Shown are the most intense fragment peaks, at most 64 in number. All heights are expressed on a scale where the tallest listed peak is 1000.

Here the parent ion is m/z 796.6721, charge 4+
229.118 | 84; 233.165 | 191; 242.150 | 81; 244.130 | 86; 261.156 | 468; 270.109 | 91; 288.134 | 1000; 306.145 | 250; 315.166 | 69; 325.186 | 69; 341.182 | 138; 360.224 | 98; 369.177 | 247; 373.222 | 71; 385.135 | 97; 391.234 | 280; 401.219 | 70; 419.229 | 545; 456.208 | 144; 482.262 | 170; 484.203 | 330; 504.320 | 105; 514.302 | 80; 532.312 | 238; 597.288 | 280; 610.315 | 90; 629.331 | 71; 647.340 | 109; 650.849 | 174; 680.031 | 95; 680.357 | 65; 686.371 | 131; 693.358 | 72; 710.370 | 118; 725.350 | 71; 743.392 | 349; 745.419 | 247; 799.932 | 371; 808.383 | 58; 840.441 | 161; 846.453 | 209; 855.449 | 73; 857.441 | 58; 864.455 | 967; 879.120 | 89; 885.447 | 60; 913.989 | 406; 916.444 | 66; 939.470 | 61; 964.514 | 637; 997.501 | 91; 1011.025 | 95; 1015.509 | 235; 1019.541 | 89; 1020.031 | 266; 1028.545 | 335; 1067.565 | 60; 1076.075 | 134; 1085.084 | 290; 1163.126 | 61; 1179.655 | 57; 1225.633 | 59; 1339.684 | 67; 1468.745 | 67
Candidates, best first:
  GTFIIDPDGVIQTVEINAGGIGRDASNLVNK 99%
Modified residues: none
Chemical formula: C138H227N39O47
Calculated monoisotopic mass: 3182.6572 Da
Precursor error: +0.7 ppm
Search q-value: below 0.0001
From protein: Alkyl hydroperoxide reductase C (ahpC, P80239)
Protein positions: 121-151
Precursor neutral mass: 3182.659 Da
Annotated peaks: 261.156: y2, 360.224: y3, 745.419: y7, 650.849: y13 2+, 686.371: y14 2+, 743.392: y15 2+, 799.932: y16 2+, 864.455: y17 2+, 913.989: y18 2+, 964.514: y19 2+, 1028.545: y20 2+, 1085.084: y21 2+, 1163.126: y23 2+, 846.453: y25 3+, 306.145: b3, 419.229: b4, 532.312: b5, 647.340: b6, 916.444: b9, 1015.509: b10, 244.130: y2-NH3, 1468.745: y15-NH3, 855.449: y17-H2O 2+, 1019.541: y20-H2O 2+, 1020.031: y20-NH3 2+, 1076.075: y21-H2O 2+, 288.134: b3-H2O, 401.219: b4-H2O, 514.302: b5-H2O, 629.331: b6-H2O, 997.501: b10-H2O, 1339.684: b13-H2O, 391.234: a4, 504.320: a5, 229.118: internal ID, 242.150: internal IQ, 270.109: internal PDG, 315.166: internal SNL, 369.177: internal PDGV, 385.135: internal DPDG, 482.262: internal PDGVI, 610.315: internal PDGVIQ

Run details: The study covers Escherichia coli and Bacillus subtilis subsp. subtilis 6051-HGW. Conditions of this sample: strain: ATCC 6051; material: cells; medium: Bacillus minimal medium with glucose; treatment: glucose-2-13C labeling; dose: 0% 13C2 glucose (natural abundance). The digestion used trypsin. The spectra come from Q Exactive Plus, and fragmentation was by HCD.